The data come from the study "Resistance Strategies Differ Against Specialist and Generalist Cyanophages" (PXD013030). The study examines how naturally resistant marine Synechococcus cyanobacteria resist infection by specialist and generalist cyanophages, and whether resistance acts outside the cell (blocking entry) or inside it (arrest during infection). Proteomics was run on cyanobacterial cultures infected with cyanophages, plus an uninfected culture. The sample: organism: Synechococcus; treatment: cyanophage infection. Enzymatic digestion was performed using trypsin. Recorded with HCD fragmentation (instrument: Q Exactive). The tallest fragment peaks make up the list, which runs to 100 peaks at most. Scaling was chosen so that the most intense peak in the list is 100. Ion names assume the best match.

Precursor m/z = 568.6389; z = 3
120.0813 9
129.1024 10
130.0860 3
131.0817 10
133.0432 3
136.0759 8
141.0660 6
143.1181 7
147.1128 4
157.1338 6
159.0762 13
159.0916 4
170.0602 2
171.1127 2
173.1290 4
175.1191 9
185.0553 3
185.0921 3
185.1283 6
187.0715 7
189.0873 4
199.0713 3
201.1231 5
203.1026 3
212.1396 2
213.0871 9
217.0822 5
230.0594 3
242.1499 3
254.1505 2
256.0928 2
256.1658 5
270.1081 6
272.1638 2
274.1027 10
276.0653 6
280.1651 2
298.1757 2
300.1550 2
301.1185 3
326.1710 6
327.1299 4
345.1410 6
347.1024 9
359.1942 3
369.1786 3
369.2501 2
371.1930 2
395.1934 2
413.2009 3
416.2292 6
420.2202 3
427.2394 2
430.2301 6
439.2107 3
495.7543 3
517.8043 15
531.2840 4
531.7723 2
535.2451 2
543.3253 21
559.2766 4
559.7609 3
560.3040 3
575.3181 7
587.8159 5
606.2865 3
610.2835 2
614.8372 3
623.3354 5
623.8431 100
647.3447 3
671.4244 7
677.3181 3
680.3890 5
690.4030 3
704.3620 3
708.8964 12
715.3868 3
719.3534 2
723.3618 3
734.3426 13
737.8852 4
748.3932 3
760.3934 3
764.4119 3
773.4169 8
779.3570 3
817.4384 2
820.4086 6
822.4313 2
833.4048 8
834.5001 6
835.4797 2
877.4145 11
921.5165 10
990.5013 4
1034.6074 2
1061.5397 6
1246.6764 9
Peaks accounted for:
175.1191,y1+
543.3253,y5+
272.1638,y5++
671.4244,y6+
921.5165,y8+
1034.6074,y9+
517.8043,y9++
575.3181,y10++
1246.6764,y11+
623.8431,y11++
680.3890,y12++
708.8964,y13++
773.4169,y14++
159.0762,b2+
345.1410,b4+
614.8372,y11-H2O++
764.4119,y14-H2O++
141.0660,b2-H2O+
270.1081,b3-H2O+
327.1299,b4-H2O+
131.0817,a2+
143.1181,internal GI-CO
157.1338,internal LA-CO
171.1127,internal GI
173.1290,internal LS-CO
185.0921,internal PS
185.1283,internal LA
187.0715,internal EG
189.0873,internal SE-CO
199.0713,internal SE-H2O
201.1231,internal LS
213.0871,internal PD
217.0822,internal SE
256.0928,internal SEG-H2O
274.1027,internal SEG
280.1651,internal PSL-H2O
298.1757,internal PSL
300.1550,internal EGI
326.1710,internal IPD
413.2009,internal PDLS
704.3620,internal PDLSYK
136.0759,imm(Y)
Best candidate: ASEGIPDLSYKPSLAR
Confidence: 99%
Modified residues: none
Chemical formula: C75H122N20O25
Calculated monoisotopic mass: 1702.8890 Da
Precursor mass error: +3.4 ppm
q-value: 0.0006
Neutral mass: 1702.895 Da